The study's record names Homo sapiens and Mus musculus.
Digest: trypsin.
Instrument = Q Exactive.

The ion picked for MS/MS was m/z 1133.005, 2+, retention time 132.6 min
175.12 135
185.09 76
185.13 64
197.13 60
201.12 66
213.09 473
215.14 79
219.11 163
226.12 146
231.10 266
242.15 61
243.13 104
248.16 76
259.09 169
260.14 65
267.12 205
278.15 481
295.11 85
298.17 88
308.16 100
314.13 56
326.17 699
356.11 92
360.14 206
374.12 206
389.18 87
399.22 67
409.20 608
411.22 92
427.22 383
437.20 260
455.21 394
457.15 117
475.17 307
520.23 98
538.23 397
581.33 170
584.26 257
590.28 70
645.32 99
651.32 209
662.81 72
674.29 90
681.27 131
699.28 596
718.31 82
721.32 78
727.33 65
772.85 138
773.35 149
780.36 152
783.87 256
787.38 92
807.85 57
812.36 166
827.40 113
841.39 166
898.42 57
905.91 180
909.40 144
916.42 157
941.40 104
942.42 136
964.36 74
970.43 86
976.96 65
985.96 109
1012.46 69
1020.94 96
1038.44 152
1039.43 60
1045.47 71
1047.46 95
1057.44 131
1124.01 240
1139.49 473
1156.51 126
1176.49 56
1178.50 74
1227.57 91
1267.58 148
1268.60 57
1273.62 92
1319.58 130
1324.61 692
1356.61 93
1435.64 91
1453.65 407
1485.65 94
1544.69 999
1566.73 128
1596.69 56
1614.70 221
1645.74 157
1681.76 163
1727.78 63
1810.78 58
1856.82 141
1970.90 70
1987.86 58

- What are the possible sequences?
  [Gln->pyro-Glu]-QITEEDLEGKTEEEIEMMK, 0.90

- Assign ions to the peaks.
  326.17 = b(3), 1324.61 = y(11), 409.20 = y(3), 699.28 = b(6), 278.15 = y(2), 213.09 = TE-H2O internal, 1139.49 = y(9), 1453.65 = y(12), 538.23 = y(4), 455.21 = b(4), 427.22 = a(4), 475.17 = TEED internal, 231.10 = TE internal, 437.20 = b(4)-H2O, 584.26 = b(5), 783.87 = y(13)++, 1124.01 = prec-H2O++, 1614.70 = b(14), 651.32 = y(5), 374.12 = EED internal, 360.14 = TEE internal, 905.91 = y(15)++, 259.09 = EE internal, 812.36 = b(7), 841.39 = y(14)++, 1681.76 = y(14), 780.36 = y(6), 1038.44 = y(8), 1267.58 = y(10), 909.40 = y(7), 1856.82 = b(16), 681.27 = b(6)-H2O, 1566.73 = y(13), 243.13 = LE internal, 941.40 = b(8), 308.16 = b(3)-H2O, 520.23 = y(4)-H2O, 1020.94 = y(17)++, 1485.65 = b(13), 1356.61 = b(12), 356.11 = EED-H2O internal, 1435.64 = y(12)-H2O, 1227.57 = b(11), 298.17 = a(3), 970.43 = y(16)++, 215.14 = IT internal, 662.81 = y(11)++, 260.14 = y(2)-H2O, 727.33 = y(12)++, 1727.78 = b(15), 197.13 = a(2), 1987.86 = b(17), 1810.78 = y(15), 807.85 = b(14)++, 1596.69 = b(14)-H2O

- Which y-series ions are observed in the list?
  y2, y3, y4, y5, y6, y7, y8, y9, y10, y11, y12, y13, y14, y15, y16 and y17.